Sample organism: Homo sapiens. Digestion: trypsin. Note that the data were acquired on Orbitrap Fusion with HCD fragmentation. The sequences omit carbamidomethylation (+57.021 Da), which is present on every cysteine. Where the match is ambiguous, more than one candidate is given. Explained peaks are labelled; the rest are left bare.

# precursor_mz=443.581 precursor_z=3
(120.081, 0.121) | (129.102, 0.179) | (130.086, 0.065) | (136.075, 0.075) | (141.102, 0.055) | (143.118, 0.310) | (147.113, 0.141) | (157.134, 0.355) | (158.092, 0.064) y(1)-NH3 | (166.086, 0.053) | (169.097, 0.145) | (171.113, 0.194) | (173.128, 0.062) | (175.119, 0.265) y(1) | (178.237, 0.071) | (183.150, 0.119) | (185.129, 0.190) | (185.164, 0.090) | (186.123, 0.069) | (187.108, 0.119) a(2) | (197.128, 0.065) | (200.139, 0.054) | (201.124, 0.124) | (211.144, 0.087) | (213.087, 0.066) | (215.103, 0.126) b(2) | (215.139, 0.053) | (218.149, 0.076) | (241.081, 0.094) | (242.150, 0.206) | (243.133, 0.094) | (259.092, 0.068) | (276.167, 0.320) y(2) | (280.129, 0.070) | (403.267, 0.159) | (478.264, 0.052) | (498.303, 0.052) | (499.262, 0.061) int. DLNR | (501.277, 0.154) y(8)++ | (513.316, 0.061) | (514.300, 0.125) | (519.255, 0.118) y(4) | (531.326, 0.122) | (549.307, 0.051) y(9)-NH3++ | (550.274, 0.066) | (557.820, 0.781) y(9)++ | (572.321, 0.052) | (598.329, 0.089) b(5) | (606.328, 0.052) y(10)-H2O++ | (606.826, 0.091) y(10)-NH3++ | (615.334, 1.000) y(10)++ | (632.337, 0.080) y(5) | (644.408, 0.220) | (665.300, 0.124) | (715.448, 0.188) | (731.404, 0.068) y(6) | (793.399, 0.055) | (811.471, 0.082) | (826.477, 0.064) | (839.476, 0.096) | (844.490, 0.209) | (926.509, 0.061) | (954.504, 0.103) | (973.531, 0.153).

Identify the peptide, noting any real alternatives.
{"VDLNRVLNETR": "99%"}

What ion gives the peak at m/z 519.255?
Assignment for m/z 519.255: y(4), i.e. the last 4 residues (NETR), charge 1+.